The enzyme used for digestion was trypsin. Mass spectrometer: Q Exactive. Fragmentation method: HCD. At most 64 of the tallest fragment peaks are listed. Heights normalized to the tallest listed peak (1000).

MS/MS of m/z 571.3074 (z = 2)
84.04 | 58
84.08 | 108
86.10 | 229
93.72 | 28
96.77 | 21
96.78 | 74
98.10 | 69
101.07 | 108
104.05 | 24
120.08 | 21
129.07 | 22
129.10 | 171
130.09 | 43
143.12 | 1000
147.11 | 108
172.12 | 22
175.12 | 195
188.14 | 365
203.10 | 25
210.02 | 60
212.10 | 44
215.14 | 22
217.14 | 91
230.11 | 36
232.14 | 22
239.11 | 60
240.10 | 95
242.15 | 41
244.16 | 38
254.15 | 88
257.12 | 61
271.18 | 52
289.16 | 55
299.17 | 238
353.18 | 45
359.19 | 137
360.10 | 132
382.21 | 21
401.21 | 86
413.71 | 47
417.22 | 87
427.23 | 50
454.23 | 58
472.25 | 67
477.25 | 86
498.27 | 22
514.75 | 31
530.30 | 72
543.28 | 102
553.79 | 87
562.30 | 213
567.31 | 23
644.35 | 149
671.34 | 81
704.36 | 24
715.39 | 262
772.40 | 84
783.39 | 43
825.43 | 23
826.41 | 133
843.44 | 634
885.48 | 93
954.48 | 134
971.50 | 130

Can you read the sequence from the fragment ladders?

The precursor at m/z 571.3074, charge 2+, has a neutral mass of 1140.600 Da.

Stepping through the y ions from the C-terminus, beginning from water plus a proton (19.018):
y1 175.12: +156.10 = R
y2 289.16: +114.04 = N
y3 417.22: +128.06 = Q
y4 530.30: +113.08 = L/I
y5 644.35: +114.05 = N
y6 715.39: +71.04 = A
y7 843.44: +128.05 = Q
y8 971.50: +128.06 = Q
Remainder from the last y ion to MH+: 170.11 = L/I with the terminal +57.02

b series, reading in from the N-terminus, initial value a proton (1.007):
b 299.17: +298.16 = a gap of unknown composition
b 427.23: +128.06 = Q
b 498.27: +71.04 = A

For the matched peptide, [Carbamidomethyl]-LQQANLQNR, the calculated mass is 1140.600 Da. The mass differences alone cannot distinguish L from I.

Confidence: fairly high, 85%
Annotation:
y1: 175.12
y2: 289.16
y3: 417.22
y4: 530.30
y5: 644.35
y6: 715.39
y7: 843.44
y8: 971.50
b2: 299.17
b3: 427.23
b4: 498.27
y7-NH3: 826.41
y7-NH3++: 413.71
y8-NH3: 954.48
a1: 143.12
a2: 271.18
precursor-H2O++: 562.30
LQ internal: 242.15
QQ internal: 257.12
imm(Q-NH3): 84.04
imm(L/I): 86.10
imm(Q): 101.07